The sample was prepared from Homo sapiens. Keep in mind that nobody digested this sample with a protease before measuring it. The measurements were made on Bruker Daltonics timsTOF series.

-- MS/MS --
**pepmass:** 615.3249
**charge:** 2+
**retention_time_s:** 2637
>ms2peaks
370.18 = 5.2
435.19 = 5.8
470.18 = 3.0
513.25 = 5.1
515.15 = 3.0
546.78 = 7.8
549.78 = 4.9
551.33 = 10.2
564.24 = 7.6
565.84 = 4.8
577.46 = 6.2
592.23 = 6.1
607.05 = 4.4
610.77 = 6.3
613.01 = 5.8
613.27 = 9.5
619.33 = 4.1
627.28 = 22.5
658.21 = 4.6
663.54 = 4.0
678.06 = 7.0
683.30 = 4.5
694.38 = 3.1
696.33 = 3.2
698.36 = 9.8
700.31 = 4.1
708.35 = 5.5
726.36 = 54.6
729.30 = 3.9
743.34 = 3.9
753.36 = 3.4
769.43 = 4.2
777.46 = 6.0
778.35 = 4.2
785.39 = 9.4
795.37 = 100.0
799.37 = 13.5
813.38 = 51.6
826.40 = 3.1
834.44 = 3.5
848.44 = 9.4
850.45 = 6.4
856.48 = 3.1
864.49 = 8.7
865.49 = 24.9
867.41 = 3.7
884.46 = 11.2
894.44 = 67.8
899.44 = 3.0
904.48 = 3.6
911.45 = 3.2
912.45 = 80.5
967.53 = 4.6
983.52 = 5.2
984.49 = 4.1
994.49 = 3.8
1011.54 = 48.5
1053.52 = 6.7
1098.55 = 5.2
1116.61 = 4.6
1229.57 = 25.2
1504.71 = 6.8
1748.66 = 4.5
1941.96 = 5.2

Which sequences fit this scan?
{"IHFDNVSVVSL": 0.99}

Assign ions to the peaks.
513.25 b4, 627.28 b5 +N, 726.36 b6 +V, 813.38 b7 +S, 912.45 b8 +V, 1011.54 b9 +V, 1098.55 b10 +S, 549.78 b10++, 708.35 b6-H2O, 795.37 b7-H2O, 894.44 b8-H2O, 994.49 b9-NH3, 698.36 a6, 785.39 a7, 884.46 a8, 983.52 a9

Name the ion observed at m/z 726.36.
mz=726.36; ion=b6; description=the first 6 residues (IHFDNV), charge 1+

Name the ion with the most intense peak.
What appears at m/z 795.37 is b7-H2O, namely the first 7 residues (IHFDNVS), charge 1+ after loss of water.